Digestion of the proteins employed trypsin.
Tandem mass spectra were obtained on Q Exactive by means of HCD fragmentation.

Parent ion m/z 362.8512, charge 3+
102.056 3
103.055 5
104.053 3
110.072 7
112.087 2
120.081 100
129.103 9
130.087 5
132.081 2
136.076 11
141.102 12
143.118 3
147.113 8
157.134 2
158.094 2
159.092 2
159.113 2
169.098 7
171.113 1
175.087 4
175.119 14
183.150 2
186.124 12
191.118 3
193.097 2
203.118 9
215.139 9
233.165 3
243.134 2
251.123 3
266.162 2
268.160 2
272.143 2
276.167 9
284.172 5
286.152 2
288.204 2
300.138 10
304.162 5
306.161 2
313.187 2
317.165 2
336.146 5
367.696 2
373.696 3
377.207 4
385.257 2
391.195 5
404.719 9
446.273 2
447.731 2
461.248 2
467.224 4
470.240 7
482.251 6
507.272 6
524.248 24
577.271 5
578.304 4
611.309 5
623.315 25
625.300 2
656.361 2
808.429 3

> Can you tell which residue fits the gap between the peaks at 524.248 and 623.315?
That is a gap of 99.067, so it matches valine (V) (residue mass 99.068).

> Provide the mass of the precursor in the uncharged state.
That works out to 1085.532 Da: (m/z − 1.00728) × 3.

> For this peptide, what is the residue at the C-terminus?
Arginine, symbol R.

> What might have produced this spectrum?
FMK(+57.02)VGYER (90%)

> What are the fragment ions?
* 102.056 = immonium E
* 104.053 = immonium M
* 112.087 = immonium R-NH3
* 120.081 = immonium F
* 136.076 = immonium Y
* 158.094 = y1-NH3
* 175.119 = y1
* 251.123 = a2
* 286.152 = y2-H2O
* 304.162 = y2
* 317.165 = int(MK(+57.02))
* 404.719 = y6 2+
* 467.224 = y3
* 470.240 = y7 2+
* 524.248 = y4
* 623.315 = y5
* 808.429 = y6

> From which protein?
Luc7-like protein 3 (LUC7L3, O95232, Homo sapiens), residues 76 to 83; number of other genes with the same peptide: 12.

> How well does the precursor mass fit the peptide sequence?
With a calculated m/z of 362.8515, the error comes to -0.9 ppm.

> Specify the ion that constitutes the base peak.
m/z 120.081 is due to immonium F, that is, the immonium ion of phenylalanine.